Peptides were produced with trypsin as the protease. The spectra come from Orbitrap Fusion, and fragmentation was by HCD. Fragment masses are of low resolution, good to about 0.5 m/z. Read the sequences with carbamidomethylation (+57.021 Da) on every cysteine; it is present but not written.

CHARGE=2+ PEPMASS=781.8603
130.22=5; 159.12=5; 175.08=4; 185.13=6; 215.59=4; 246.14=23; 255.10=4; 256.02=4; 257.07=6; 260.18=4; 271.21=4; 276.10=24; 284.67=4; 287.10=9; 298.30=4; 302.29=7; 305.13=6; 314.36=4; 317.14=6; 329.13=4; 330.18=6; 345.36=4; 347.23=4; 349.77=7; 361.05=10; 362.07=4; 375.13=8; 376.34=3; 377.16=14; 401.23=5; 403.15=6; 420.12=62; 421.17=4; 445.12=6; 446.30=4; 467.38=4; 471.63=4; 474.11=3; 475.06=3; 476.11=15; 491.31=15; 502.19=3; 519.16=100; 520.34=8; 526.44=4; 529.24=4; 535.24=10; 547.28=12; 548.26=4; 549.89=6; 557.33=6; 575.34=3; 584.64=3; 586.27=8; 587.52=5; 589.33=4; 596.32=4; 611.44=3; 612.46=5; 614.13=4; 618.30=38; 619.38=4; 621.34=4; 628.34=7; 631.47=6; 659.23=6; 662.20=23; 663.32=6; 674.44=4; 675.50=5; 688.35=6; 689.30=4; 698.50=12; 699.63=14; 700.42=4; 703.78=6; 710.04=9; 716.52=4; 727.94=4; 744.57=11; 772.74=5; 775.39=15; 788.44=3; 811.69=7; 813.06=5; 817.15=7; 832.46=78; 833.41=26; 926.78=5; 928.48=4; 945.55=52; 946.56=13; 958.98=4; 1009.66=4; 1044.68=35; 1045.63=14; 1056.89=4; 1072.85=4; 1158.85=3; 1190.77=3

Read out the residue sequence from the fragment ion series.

The precursor m/z of 781.8603 at charge 2+ translates to a neutral mass of 1561.706 Da.

The y ions, taken from the C-terminus, build up from water plus a proton (19.018):
y1 175.08: +156.06 = R
y2 246.14: +71.06 = A
y3 361.05: +114.91 = D
y4 476.11: +115.06 = D
y5 547.28: +71.17 = A
y6 662.20: +114.92 = D
y7 775.39: +113.19 = L/I
y8 832.46: +57.07 = G
y9 945.55: +113.09 = L/I
y10 1044.68: +99.13 = V
From the last y ion up to MH+: 518.03 = an unread stretch

b-ion series, N-terminus onward, starting at 1.007 (a proton):
b? 305.13: +304.12 = an unread stretch
b? 420.12: +114.99 = D
b? 519.16: +99.04 = V
b? 618.30: +99.14 = V
b? 788.44: +170.14 = a gap consistent with A + V, or G + L/I

Combined: (304.12 Da)DVVLGLDADDAR. These steps give only the mass of each gap. L stands for leucine or isoleucine, which have the same mass.

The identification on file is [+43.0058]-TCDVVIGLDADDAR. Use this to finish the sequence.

304.12 Da is [+43.0058]-TC[+57.0215], whose residues add up to 304.084.
Peptide mass: 1561.704 Da (calculated).

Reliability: 90%
Fragment ions: {"519.16": "b4", "832.46": "y8", "420.12": "b3", "945.55": "y9", "618.30": "b5", "1044.68": "y10", "833.41": "y8 M+1", "662.20": "y6", "246.14": "y2", "476.11": "y4", "775.39": "y7", "491.31": "a4", "1045.63": "y10 M+1", "946.56": "y9 M+1", "547.28": "y5", "361.05": "y3", "710.04": "y13^2", "287.10": "b2-H2O", "520.34": "b4 M+1", "663.32": "y6 M+1", "305.13": "b2", "529.24": "y5-H2O", "619.38": "b5 M+1", "421.17": "b3 M+1", "928.48": "y9-NH3", "548.26": "y5 M+1", "175.08": "y1", "788.44": "b7"}